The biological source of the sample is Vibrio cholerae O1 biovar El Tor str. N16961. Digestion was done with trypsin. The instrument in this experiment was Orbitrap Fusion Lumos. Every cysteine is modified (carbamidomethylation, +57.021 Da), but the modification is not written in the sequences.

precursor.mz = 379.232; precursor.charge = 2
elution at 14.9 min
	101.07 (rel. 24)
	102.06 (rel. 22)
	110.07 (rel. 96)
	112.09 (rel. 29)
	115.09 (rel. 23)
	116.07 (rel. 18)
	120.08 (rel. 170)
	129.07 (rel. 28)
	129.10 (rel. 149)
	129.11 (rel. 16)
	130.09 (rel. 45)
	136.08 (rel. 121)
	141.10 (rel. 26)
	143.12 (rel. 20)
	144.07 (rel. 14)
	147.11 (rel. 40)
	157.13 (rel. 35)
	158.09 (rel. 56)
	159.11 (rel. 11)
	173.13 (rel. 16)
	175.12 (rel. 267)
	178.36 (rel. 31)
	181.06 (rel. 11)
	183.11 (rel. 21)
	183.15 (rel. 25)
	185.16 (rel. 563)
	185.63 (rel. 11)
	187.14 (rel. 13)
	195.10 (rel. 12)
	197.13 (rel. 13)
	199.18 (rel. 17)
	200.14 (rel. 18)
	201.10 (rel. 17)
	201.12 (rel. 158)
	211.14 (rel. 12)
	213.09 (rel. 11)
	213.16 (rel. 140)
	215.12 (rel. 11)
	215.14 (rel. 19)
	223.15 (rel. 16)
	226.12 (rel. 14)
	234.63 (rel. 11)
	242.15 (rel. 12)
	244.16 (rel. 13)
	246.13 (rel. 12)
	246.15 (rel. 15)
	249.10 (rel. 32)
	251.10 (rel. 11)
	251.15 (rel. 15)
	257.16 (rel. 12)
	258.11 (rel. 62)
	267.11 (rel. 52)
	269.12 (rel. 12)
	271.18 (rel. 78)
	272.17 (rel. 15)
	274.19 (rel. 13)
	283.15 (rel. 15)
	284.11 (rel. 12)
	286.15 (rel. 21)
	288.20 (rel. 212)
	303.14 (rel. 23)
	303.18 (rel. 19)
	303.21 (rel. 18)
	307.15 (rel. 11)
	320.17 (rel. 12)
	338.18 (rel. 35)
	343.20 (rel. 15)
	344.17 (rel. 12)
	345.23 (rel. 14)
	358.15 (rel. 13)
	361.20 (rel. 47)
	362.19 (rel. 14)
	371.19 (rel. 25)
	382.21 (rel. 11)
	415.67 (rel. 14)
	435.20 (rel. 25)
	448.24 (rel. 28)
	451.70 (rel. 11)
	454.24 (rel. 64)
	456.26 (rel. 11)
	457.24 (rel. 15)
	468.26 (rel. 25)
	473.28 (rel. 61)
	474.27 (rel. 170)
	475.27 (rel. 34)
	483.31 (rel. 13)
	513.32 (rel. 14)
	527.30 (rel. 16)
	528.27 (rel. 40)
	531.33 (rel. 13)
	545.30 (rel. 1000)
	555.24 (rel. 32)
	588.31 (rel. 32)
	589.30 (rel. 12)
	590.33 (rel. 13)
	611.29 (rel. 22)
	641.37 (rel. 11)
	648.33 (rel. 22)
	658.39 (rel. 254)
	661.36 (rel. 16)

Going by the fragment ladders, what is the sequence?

Converting the precursor at m/z 379.232 (2+) to neutral mass gives 756.449 Da.

y ladder, starting at 19.018 for water plus a proton, read from the C-terminus:
y1 175.12: +156.10 = R
y2 288.20: +113.08 = L/I
y 474.27: +186.07 = a gap that may be W, or A + D, or E + G (this step gives no order)
y 545.30: +71.03 = A
y 658.39: +113.09 = L/I
Delta (MH+ - last y): 99.07 = V

From these steps alone: VLA(186.07 Da)LR. I and L are not distinguished.

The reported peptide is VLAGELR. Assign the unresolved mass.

186.07: GE, 186.064 by calculation
The peptide's calculated mass is 756.449 Da.

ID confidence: highly likely, 95%
Fragment matches: y(1) (175.12), y(2) (288.20), y(4) (474.27), y(5) (545.30), y(6) (658.39), b(2) (213.16), y(1)-17 (158.09), y(2)-17 (271.18), y(4)-18 (456.26), y(4)-17 (457.24), y(5)-18 (527.30), y(5)-17 (528.27), a(2) (185.16), internal-AG-28 (101.07), internal-AG (129.07), internal-AGE (258.11), internal-LAGE (371.19), imm. E (102.06), imm. R-17 (112.09), imm. R (129.11)